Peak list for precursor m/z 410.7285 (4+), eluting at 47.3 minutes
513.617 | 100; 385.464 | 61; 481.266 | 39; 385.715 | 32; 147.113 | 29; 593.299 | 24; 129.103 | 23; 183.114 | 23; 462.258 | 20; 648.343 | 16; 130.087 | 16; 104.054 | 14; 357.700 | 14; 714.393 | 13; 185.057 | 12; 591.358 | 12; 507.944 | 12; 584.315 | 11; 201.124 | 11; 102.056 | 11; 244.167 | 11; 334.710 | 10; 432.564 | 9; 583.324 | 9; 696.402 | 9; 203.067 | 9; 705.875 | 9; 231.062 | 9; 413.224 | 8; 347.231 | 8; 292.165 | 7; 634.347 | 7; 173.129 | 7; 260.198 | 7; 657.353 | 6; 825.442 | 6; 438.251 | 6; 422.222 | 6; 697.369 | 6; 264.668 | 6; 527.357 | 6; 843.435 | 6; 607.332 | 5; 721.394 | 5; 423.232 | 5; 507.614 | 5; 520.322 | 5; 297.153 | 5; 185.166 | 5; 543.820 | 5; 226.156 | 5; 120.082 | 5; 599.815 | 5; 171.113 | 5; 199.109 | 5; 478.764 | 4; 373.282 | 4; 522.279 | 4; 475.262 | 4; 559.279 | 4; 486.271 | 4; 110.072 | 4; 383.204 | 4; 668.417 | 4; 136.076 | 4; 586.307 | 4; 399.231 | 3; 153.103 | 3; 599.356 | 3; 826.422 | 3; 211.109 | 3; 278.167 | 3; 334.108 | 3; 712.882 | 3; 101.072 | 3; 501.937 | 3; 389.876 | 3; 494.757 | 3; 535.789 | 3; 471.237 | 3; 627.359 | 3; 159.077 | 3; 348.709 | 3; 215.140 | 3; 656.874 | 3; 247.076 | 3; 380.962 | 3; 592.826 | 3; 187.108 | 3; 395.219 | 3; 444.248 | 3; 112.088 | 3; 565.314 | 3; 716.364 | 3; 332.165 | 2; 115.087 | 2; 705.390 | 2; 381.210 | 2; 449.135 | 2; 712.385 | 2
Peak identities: 147.11 y(1)+ +K, 244.17 y(2)+ +P, 264.67 y(4)++ +RQ, 714.39 y(6)+ +GE, 357.70 y(6)++, 843.44 y(7)+ +E, 422.22 y(7)++, 478.76 y(8)++ +L, 522.28 y(9)++ +S, 656.87 y(11)++ +RL, 438.25 y(11)+++, 721.39 y(12)++ +E, 481.27 y(12)+++, 513.62 y(13)+++ +P, 385.46 y(13)++++, 199.11 b(2)+ +TP, 399.23 b(7)++, 129.10 y(1)-H2O+, 130.09 y(1)-NH3+, 226.16 y(2)-H2O+, 697.37 y(6)-NH3+, 712.39 y(12)-H2O++, 712.88 y(12)-NH3++, 171.11 a(2)+, 383.20 int PER, 471.24 int GERQ, 486.27 int ERLS, 583.32 int PERLS, 696.40 int PERLSL, 101.07 imm. Q, 102.06 imm. E, 112.09 imm. R-NH3, 385.72 y(13)++++ isotope
Peptide call: TPERLSLEGERQPK [99%]
Molecular formula: C69H118N22O24 | Calculated monoisotopic mass: 1638.8689 Da | Protein: Nuclear pore complex protein Nup214 (NUP214, P35658) | Location: 416-429 | Organism: Homo sapiens

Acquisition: Sample: Homo sapiens. Experimental condition: method: Q Exactive, LC-MS/MS. For digestion, trypsin was used. Fragmentation type: HCD.